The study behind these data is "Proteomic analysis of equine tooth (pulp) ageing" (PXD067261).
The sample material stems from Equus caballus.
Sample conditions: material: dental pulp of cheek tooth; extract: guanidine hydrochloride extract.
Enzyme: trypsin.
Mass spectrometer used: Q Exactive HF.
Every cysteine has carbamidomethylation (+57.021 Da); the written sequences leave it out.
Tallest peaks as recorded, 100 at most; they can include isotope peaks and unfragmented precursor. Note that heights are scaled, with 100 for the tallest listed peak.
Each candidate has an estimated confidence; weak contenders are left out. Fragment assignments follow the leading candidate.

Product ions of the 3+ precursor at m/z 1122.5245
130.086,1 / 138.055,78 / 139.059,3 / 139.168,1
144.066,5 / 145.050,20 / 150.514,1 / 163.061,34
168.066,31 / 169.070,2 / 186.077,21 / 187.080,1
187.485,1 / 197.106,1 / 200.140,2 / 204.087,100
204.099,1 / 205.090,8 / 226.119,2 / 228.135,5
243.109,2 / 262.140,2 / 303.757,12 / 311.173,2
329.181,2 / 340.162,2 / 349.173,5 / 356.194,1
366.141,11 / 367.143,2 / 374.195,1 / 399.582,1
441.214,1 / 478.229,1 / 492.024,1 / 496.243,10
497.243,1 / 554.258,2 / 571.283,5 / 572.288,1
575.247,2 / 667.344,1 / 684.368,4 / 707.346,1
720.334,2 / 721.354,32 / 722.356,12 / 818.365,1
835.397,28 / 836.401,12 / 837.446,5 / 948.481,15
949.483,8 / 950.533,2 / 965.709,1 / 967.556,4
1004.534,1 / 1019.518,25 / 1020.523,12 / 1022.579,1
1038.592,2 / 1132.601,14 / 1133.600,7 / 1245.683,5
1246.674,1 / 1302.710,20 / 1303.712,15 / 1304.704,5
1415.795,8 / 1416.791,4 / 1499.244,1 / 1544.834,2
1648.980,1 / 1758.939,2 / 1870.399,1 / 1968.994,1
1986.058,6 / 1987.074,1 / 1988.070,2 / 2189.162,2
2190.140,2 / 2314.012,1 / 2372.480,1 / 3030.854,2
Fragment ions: {"262.140": "y2", "349.173": "y3", "496.243": "y4", "721.354": "y6", "835.397": "y7", "948.481": "y8", "1019.518": "y9", "1132.601": "y10", "1245.683": "y11", "1302.710": "y12", "1415.795": "y13", "1758.939": "y16", "228.135": "b2", "329.181": "b3", "571.283": "b5", "684.368": "b6", "967.556": "b9", "1038.592": "b10", "130.086": "y1-NH3", "478.229": "y4-H2O", "818.365": "y7-NH3", "311.173": "b3-H2O", "554.258": "b5-NH3", "667.344": "b6-NH3", "837.446": "b8-NH3", "950.533": "b9-NH3", "200.140": "a2", "138.055": "HexNAc fragment oxonium", "144.066": "HexNAc fragment oxonium", "168.066": "HexNAc-2H2O oxonium", "186.077": "HexNAc-H2O oxonium", "204.087": "HexNAc oxonium", "366.141": "HexHexNAc oxonium", "1986.058": "Y0", "2189.162": "Y1", "226.119": "int PQ", "243.109": "int NQ", "340.162": "int NPQ", "356.194": "int NQL", "575.247": "int PQFSD", "139.059": "HexNAc fragment oxonium iso1", "169.070": "HexNAc-2H2O oxonium iso1", "187.080": "HexNAc-H2O oxonium iso1", "205.090": "HexNAc oxonium iso1", "367.143": "HexHexNAc oxonium iso1", "497.243": "y4 iso1", "572.288": "b5 iso1", "722.356": "y6 iso1", "836.401": "y7 iso1", "949.483": "y8 iso1", "1020.523": "y9 iso1", "1133.600": "y10 iso1", "1303.712": "y12 iso1", "1304.704": "y12 iso2", "1416.791": "y13 iso1", "1987.074": "Y0 iso1", "1988.070": "Y0 iso2"}
Sequences that fit: {"N(HexNAc2Hex6)LTNQLGLLAINPQFSDK selected as M+1": "highly likely"}
Chemical formula: C140H230N26O68; Calculated mass: 3363.5339 Da; Bond coverage: 13 of 17; Protein match: Myeloperoxidase (MPO, F7BZ88); Position in protein: 329-346; Taxon: Equus caballus; Observed mass: 3364.552 Da (M+1 peak)